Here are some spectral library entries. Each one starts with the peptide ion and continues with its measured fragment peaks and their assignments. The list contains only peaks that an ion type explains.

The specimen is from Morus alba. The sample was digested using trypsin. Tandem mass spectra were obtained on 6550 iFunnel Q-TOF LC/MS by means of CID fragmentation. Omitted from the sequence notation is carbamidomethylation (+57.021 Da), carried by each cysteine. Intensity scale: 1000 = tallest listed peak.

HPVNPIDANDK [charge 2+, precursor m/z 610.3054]
110.071 (682) "imm. H", 147.115 (83) "y1", 235.116 (764) "b2", 244.128 (159) "y2-H2O", 311.170 (169) "internal PVN"
316.176 (234) "b3-H2O", 359.160 (109) "y3-NH3", 447.217 (345) "y4", 541.772 (586) "y10++", 545.210 (153) "y5-NH3"
601.299 (1000) "precursor-H2O++", 626.274 (77) "internal PIDAND", 755.387 (67) "b7-H2O", 772.387 (178) "y7", 868.429 (39) "y8-H2O"
869.401 (39) "y8-NH3", 886.418 (167) "y8", 985.489 (197) "y9", 1073.511 (47) "b10", 1082.538 (119) "y10"
Estimated probability: 0.99

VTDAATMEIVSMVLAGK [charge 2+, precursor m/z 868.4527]
72.079 (570) "imm. V", 201.121 (441) "b2", 204.135 (579) "y2", 242.149 (525) "internal LAG", 275.167 (463) "y3"
316.152 (495) "b3", 318.146 (453) "internal VSM", 387.182 (581) "b4", 388.253 (407) "y4", 458.226 (628) "b5"
541.251 (383) "b6-H2O", 618.351 (261) "y6", 705.397 (1000) "y7", 759.887 (281) "y15-NH3++", 804.454 (467) "y8"
917.543 (863) "y9", 1031.520 (245) "b10", 1046.584 (868) "y10", 1177.625 (454) "y11", 1249.575 (339) "b12"
1278.694 (378) "y12", 1420.758 (260) "y14"
Estimated probability: 0.99

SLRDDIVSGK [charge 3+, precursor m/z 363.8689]
60.044 (199) "a1", 72.080 (344) "imm. V", 86.095 (1000) "imm. L/I", 112.085 (174) "imm. R-NH3", 129.101 (177) "y1-H2O"
147.110 (194) "y1", 195.619 (170) "y4++", 291.166 (849) "y3", 294.141 (235) "b5++", 300.670 (71) "y6-H2O++"
350.687 (71) "b6++", 358.198 (228) "precursor-NH3+++", 390.233 (820) "y4", 445.237 (284) "y8++", 472.251 (177) "b4"
587.280 (603) "b5", 700.362 (498) "b6"
Estimated probability: 0.99